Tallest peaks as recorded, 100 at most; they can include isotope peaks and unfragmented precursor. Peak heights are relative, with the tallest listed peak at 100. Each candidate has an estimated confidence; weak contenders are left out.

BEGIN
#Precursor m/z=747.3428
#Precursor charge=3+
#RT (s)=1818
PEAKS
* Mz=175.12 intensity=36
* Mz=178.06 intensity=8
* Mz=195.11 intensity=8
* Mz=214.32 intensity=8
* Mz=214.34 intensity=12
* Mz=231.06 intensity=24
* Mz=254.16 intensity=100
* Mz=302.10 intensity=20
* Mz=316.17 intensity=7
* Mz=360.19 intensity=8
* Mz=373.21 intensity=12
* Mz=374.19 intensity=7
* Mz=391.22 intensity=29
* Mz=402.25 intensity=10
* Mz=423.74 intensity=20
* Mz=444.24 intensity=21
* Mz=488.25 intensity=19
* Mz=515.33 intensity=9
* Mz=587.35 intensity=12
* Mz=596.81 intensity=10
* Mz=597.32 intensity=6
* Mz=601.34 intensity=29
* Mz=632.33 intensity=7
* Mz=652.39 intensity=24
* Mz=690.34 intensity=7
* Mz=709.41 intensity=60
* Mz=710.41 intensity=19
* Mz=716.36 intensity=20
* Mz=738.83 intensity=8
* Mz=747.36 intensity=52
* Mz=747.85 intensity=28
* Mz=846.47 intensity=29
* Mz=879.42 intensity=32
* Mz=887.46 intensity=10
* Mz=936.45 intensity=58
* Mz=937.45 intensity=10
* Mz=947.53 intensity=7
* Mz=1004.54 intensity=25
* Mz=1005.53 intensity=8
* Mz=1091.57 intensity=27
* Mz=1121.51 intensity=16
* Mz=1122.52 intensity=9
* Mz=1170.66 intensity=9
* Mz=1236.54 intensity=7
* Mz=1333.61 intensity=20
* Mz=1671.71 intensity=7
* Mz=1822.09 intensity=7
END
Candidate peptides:
#1 RPHPVC[Carbamidomethyl]C[Carbamidomethyl]PDGQGYDIQANR (confidence 0.99)
Chemical formula: C92H142N32O30S2 | Calculated monoisotopic mass: 2239.0011 Da | Error: +2.4 ppm | Bonds covered: 14 of 18 | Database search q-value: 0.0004 | Source protein: Chitin-binding type-2 domain-containing protein (DPMN_086255, A0A9D4BL03) | Residues: 202-220 | Neutral mass: 2239.007 Da
Assigned peaks:
  175.12 y1
  254.16 b2
  360.19 y3
  373.21 b3-H2O
  374.19 b6^2
  391.22 b3
  488.25 y4
  587.35 b5
  601.34 y5
  716.36 y6
  879.42 y7
  936.45 y8
  1121.51 y10
  1122.52 y10 13C
  1236.54 y11
  1333.61 y12

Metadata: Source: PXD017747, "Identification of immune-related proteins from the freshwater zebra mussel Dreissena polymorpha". Biological source: Dreissena polymorpha. Proteolytic enzyme: trypsin. MS used: Q Exactive HF.